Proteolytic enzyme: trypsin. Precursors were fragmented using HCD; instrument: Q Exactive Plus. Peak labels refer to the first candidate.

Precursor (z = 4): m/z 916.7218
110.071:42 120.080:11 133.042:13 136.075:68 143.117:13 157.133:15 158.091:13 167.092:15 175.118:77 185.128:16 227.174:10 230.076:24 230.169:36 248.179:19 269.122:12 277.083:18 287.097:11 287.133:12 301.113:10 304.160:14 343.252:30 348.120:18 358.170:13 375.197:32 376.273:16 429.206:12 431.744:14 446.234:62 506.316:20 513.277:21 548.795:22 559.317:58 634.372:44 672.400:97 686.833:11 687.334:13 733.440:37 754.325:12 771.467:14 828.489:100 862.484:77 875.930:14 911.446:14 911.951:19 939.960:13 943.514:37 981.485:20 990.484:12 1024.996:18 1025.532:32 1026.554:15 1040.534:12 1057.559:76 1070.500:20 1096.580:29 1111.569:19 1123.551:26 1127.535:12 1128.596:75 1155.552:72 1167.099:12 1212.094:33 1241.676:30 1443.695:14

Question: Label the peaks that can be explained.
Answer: immonium H = 110.07, immonium C(cam) = 133.04, immonium Y = 136.08, int(AI-CO) = 157.13, y1-NH3 = 158.09, y1 = 175.12, int(AI) = 185.13, int(IL) = 227.17, int(ND) = 230.08, tag ion = 230.17, int(M[Oxidation]E) = 277.08, int(NDG) = 287.10, y2-NH3 = 287.13, int(AND) = 301.11, y2 = 304.16, b1 = 343.25, int(AM[Oxidation]E) = 348.12, y3-NH3 = 358.17, y3 = 375.20, y4-NH3 = 429.21, y4 = 446.23, b2 = 506.32, y5 = 559.32, b3 = 634.37, y6 = 672.40, b4 = 733.44, y7 = 771.47, y8 = 828.49, b5 = 862.48, b13++ = 875.93, b14++ = 911.45, b14++ iso1 = 911.95, b15++ = 939.96, y9 = 943.51, b16-H2O++ = 981.49, b16++ = 990.48, y10-NH3 = 1040.53, y10 = 1057.56, b17++ = 1070.50, b7 = 1096.58, y11-NH3 = 1111.57, y11 = 1128.60, b19++ = 1155.55, b20++ = 1212.09, y12 = 1241.68, b10 = 1443.70

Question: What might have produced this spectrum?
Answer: [TMT6plex]-LYQVEYAM[Oxidation]EAIGHAGTC[Carbamidomethyl]LGILANDGVLLAAER
Confidence: 99%
Runners-up: none close

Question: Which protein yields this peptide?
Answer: Proteasome subunit alpha type-4 (Psma4, Q9R1P0), residues 18 to 49.